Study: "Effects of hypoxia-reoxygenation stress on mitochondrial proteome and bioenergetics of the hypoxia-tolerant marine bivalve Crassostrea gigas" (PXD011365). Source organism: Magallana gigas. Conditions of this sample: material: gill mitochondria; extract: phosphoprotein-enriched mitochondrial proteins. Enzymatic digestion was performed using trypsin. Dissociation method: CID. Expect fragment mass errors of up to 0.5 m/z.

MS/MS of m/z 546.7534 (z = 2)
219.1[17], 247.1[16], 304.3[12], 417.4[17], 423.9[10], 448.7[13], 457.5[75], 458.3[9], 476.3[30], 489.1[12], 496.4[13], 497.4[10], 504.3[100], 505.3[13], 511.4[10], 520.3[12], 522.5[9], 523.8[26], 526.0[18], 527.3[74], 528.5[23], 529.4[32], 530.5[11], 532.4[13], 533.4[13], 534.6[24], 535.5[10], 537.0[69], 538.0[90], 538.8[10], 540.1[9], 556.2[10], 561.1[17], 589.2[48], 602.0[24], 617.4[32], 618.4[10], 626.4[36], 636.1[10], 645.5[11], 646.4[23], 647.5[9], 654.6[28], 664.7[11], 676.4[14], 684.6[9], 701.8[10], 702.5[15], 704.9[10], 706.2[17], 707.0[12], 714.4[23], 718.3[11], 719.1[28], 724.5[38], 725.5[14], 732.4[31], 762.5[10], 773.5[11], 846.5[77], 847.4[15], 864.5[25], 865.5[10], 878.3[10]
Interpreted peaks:
504.3	y4
538.0	prec-H2O++
846.5	y7
589.2	b5
617.4	y5
732.4	y6
476.3	b4
417.4	y3
219.1	a2
247.1	b2
847.4	y7 isotope
676.4	b6
505.3	y4 isotope
304.3	y2
618.4	y5 isotope
Candidate peptides:
* DMNDISLER 99%
PTMs: none; Monoisotopic mass: 1091.4917 Da; Error: +0.5 ppm; Share of listed intensity explained: 36%; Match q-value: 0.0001; Precursor neutral mass: 1091.492 Da